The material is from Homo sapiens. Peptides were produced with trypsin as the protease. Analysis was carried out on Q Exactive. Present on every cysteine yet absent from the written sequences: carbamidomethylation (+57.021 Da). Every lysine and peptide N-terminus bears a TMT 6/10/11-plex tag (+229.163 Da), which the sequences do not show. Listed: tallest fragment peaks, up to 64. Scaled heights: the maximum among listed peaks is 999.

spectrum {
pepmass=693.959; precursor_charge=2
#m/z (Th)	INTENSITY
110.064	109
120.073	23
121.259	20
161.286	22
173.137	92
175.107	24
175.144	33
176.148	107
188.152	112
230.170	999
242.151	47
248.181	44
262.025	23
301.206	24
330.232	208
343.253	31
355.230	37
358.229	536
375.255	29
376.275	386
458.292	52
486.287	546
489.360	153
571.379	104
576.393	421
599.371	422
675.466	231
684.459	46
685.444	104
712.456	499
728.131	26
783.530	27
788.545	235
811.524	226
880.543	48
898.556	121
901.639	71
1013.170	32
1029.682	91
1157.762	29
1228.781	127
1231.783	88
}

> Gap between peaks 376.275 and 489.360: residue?
The residue mass of leucine or isoleucine (L/I) is 113.084, which matches the gap of 113.085.

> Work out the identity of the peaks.
cleaved tag at 230.17 | b2 at 486.29 | b1 at 358.23 | b4 at 712.46 | b3 at 599.37 | y3 at 576.39 | y1 at 376.28 | y5 at 788.55 | y4 at 675.47 | b5 at 811.52 | a1 at 330.23 | y2 at 489.36 | b6 at 898.56 | a3 at 571.38 | precursor-NH3²⁺ at 685.44 | y7 at 1029.68 | a2 at 458.29 | b6-H2O at 880.54 | int QL at 242.15 | a4 at 684.46 | a5 at 783.53

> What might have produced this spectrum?
1) QQLLVSLK, 99%

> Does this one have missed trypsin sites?
No.